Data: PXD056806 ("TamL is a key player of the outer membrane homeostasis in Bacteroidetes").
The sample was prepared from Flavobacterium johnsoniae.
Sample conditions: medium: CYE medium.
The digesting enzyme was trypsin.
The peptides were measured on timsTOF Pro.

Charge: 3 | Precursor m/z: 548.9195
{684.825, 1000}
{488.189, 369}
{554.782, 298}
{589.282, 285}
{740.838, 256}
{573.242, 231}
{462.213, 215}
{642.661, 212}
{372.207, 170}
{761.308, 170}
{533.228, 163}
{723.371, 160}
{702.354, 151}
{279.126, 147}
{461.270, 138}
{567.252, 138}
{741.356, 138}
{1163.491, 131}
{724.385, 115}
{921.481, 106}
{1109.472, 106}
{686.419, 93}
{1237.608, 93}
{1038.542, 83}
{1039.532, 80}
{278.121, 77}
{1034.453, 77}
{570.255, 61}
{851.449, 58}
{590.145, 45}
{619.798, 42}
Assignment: FEMEAADKDFAATAK (probable)
Modified residues: none
Formula: C72H109N17O25S
Theoretical neutral mass: 1643.7501 Da
Cleavages seen: 6 of 14
Precursor neutral mass: 1643.737 Da
Fragment assignments: 461.270 y5+, 554.782 y11++, 684.825 y13++, 723.371 y7+, 740.838 b14-H2O++, 851.449 y8+, 1237.608 y12+